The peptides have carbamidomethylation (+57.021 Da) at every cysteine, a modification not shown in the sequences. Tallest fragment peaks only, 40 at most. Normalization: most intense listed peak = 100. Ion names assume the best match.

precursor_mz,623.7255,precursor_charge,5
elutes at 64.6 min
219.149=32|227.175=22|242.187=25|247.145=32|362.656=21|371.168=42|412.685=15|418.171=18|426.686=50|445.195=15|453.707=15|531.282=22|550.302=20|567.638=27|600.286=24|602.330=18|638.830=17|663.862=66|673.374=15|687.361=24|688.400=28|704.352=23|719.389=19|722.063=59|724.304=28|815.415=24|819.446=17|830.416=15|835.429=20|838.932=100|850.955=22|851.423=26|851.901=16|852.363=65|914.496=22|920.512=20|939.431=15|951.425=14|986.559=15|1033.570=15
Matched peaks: y4 550.302 | y5 +H 687.361 | y6 +Q 815.415 | y7 +V 914.496 | y8++ +F 531.282 | y14++ 838.932 | y15+++ +K 602.330 | y18+++ +FVL 722.063 | b6 724.304 | b6++ 362.656 | b7 +Q 852.363 | b7++ 426.686 | b8 +V 951.425 | y14-NH3++ 830.416 | b7-NH3++ 418.171 | int VF-CO 219.149 | int LK 242.187 | int VF 247.145
Assignment: PPHDYNQVFVLKPLNGSFFVQHDIFR - 0.90
Modifications: none; Formula: C148H212N38O37; Theoretical neutral mass: 3113.5876 Da; Error: +1.1 ppm; Backbone bonds with an ion: 10 of 25; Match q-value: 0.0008; Protein match: NTF2-related export protein (PSYICH_LOCUS1654, A0A9P0CFF6); Location: 98-123; Specificity: one end was not made by the enzyme; Order not shown by the fragments: P1-N6, F9-L11, P13-F18, D23-R26

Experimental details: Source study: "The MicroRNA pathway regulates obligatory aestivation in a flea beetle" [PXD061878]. Taxon: Psylliodes chrysocephalus. The sample: material: whole body, adult females (pool of 4). Digestion protease: trypsin. Mass spectrometer Q Exactive, fragmentation HCD.